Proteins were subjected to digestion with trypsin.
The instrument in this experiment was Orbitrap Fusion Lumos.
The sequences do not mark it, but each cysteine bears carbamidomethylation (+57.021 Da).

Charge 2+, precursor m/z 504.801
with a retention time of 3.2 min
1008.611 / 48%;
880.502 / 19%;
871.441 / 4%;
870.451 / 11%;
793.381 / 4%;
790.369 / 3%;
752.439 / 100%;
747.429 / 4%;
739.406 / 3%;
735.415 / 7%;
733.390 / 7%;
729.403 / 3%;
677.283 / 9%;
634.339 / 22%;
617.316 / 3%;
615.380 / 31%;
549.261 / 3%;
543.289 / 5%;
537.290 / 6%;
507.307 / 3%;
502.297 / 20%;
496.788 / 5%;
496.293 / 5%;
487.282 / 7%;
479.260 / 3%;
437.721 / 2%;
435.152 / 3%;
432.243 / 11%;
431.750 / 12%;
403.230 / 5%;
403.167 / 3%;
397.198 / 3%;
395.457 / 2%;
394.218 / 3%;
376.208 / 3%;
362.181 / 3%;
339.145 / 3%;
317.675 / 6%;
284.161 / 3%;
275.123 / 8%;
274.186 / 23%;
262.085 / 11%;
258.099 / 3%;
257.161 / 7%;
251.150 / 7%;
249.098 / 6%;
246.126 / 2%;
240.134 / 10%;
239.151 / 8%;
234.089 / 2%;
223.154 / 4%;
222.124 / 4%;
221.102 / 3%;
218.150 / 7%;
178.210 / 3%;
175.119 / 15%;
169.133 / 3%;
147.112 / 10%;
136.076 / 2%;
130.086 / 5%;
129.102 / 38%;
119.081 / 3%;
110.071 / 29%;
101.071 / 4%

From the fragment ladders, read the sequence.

Converting the precursor at m/z 504.801 (2+) to neutral mass gives 1007.587 Da.

From a start of water plus a proton (19.018), the y ions read from the C-terminal end:
y1 175.119: +156.101 = R
y2 274.186: +99.067 = V
y3 403.230: +129.044 = E
y4 502.297: +99.067 = V
y5 615.380: +113.083 = L/I
y6 752.439: +137.059 = H
y7 880.502: +128.063 = Q
Spacing between the final y ion and MH+: 128.09 = K

For the b series, read from the N-terminus and start from a proton (1.007):
b2 257.161: +256.154 = maybe K + Q; order not shown
b3 394.218: +137.057 = H
b4 507.307: +113.089 = L/I
b6 735.415: +228.108 = maybe D + L/I, or E + V, or M + P; order not shown
Gap between the last b ion and the whole peptide (MH+, less water): 255.17 = maybe R + V; order not shown

KQHLVEVR matches; calculated mass 1007.588 Da. The ladders do not distinguish L from I.

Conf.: very strong
Ions assigned:
175.119	y1
274.186	y2
403.230	y3
502.297	y4
615.380	y5
752.439	y6
880.502	y7
257.161	b2
394.218	b3
507.307	b4
735.415	b6
431.750	y7-18^2
432.243	y7-17^2
239.151	b2-18
240.134	b2-17
376.208	b3-18
496.293	p-17^2
223.154	int HL-28
251.150	int HL
479.260	int HLVE
101.071	Imm-Q
110.071	Imm-H